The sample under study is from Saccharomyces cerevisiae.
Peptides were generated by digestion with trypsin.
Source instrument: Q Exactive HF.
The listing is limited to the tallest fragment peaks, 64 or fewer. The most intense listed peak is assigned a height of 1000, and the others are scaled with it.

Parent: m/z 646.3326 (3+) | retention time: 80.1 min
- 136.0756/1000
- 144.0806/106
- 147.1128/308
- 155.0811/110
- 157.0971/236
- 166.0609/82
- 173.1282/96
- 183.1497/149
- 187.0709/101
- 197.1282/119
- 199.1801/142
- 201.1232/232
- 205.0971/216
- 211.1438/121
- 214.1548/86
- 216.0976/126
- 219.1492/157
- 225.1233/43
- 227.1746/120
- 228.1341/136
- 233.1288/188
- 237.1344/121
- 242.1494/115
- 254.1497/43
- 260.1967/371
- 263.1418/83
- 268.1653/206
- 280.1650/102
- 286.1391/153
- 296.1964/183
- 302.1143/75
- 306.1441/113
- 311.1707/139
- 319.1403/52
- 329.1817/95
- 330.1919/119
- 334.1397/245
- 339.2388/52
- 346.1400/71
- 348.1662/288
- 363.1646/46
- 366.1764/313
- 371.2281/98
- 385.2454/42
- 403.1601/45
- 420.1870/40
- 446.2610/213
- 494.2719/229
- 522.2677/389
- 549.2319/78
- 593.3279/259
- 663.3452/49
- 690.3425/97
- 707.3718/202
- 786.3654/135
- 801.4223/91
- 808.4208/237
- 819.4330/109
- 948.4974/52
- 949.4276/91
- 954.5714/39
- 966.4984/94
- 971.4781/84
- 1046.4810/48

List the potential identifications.
GVEVHPLSFYTNFGEIK (prob. 99%)

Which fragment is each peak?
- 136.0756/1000 Y immonium
- 144.0806/106 ?
- 147.1128/308 y1
- 155.0811/110 ?
- 157.0971/236 b2
- 166.0609/82 ?
- 173.1282/96 int LS-CO
- 183.1497/149 int PL-CO
- 187.0709/101 int GE
- 197.1282/119 ?
- 199.1801/142 ?
- 201.1232/232 int LS
- 205.0971/216 int FG
- 211.1438/121 int PL
- 214.1548/86 ?
- 216.0976/126 int TN
- 219.1492/157 ?
- 225.1233/43 ?
- 227.1746/120 ?
- 228.1341/136 ?
- 233.1288/188 ?
- 237.1344/121 int VH
- 242.1494/115 ?
- 254.1497/43 ?
- 260.1967/371 y2
- 263.1418/83 ?
- 268.1653/206 ?
- 280.1650/102 ?
- 286.1391/153 b3
- 296.1964/183 ?
- 302.1143/75 ?
- 306.1441/113 ?
- 311.1707/139 ?
- 319.1403/52 int NFG
- 329.1817/95 ?
- 330.1919/119 ?
- 334.1397/245 int FGE
- 339.2388/52 ?
- 346.1400/71 ?
- 348.1662/288 int EVH-H2O
- 363.1646/46 int TNF
- 366.1764/313 int EVH
- 371.2281/98 y3-H2O
- 385.2454/42 ?
- 403.1601/45 ?
- 420.1870/40 int TNFG
- 446.2610/213 y4
- 494.2719/229 a5
- 522.2677/389 b5
- 549.2319/78 ?
- 593.3279/259 y5
- 663.3452/49 ?
- 690.3425/97 y6-NH3
- 707.3718/202 y6
- 786.3654/135 ?
- 801.4223/91 b8-H2O
- 808.4208/237 y7
- 819.4330/109 b8
- 948.4974/52 b9-H2O
- 949.4276/91 ?
- 954.5714/39 ?
- 966.4984/94 b9
- 971.4781/84 y8
- 1046.4810/48 ?